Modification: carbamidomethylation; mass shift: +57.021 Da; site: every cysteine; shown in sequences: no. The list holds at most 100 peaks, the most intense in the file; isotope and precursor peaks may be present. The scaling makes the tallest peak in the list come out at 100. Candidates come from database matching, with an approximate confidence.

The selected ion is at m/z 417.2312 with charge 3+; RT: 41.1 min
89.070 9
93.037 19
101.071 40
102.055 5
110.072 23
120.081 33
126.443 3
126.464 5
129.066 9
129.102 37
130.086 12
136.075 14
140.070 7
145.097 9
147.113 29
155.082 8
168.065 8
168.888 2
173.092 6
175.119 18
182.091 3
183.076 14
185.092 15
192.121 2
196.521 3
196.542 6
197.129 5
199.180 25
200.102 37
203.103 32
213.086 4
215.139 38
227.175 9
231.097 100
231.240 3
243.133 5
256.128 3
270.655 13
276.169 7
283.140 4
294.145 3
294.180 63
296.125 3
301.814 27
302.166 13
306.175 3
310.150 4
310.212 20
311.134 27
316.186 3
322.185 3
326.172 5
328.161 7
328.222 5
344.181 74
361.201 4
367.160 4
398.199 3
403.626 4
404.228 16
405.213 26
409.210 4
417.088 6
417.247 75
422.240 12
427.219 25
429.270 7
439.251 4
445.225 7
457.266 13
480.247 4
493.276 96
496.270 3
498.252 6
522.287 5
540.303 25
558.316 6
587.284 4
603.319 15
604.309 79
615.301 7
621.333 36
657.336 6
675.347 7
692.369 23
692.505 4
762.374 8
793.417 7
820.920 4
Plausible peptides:
#1 TELITAQAQFK	0.99
Modified residues: none | Chemical formula: C56H92N14O18 | Intensity explained: 68% | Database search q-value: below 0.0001 | Source protein: PH domain-containing protein (SMACR_06313, A0A8S9A2Y7) | Residues: 211-221 | Species: Sordaria macrospora | Measured neutral mass: 1248.672 Da
Peak identities: 231.10 b2; 493.28 y4; 604.31 y5-NH3; 344.18 b3; 294.18 y2; 101.07 imm. Q; 215.14 int. IT; 200.10 int. AQ; 129.10 y1-H2O; 621.33 y5; 120.08 imm. F; 203.10 a2; 147.11 y1; 405.21 y3-NH3; 199.18 int. LI-CO; 540.30 b5-H2O; 692.37 y6; 310.21 int. LIT-H2O; 404.23 y3-H2O; 457.27 b4; 422.24 y3; 130.09 y1-NH3; 145.10 int. TA-CO; 227.18 int. LI; 155.08 int. TA-H2O; 429.27 a4; 675.35 y6-NH3; 328.16 int. QAQ; 276.17 y2-H2O; 793.42 y7; 558.32 b5; 173.09 int. TA; 243.13 int. EL; 326.17 b3-H2O; 102.06 imm. E; 328.22 int. LIT; 197.13 int. IT-H2O; 213.09 b2-H2O; 439.25 b4-H2O; 316.19 a3

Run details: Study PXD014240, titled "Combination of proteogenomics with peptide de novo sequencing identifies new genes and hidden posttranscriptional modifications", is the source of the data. Organism(s): Sordaria macrospora. Experimental condition: strain: R19027 (wild type); genotype: wild type; genome: PRJNA391581; material: mycelium; time: 7 days; medium: BMM liquid medium; method: trypsin digestion, pH 8. Protease for the digest: trypsin.